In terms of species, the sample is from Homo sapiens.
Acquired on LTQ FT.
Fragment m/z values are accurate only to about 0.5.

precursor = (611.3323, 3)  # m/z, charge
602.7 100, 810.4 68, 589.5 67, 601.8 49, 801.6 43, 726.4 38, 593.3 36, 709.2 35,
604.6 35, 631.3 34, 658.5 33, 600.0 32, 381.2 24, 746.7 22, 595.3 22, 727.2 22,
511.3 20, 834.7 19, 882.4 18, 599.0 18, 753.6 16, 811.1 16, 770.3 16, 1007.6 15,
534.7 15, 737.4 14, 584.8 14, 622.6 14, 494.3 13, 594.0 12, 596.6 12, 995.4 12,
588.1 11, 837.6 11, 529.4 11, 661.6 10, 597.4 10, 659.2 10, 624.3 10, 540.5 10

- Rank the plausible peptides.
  {"VLQGLEIELQSQLSMK[+15.9949]": 0.99}

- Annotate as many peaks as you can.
  y3 = 381.2 | y6 = 709.2 | y9(2+) = 540.5 | y11(2+) = 661.6 | y13(2+) = 746.7 | y14(2+) = 810.4 | b5 = 511.3 | b7 = 753.6 | b8 = 882.4 | b9 = 995.4 | b13(2+) = 726.4 | b14(2+) = 770.3 | y4 or b5-NH3 = 494.3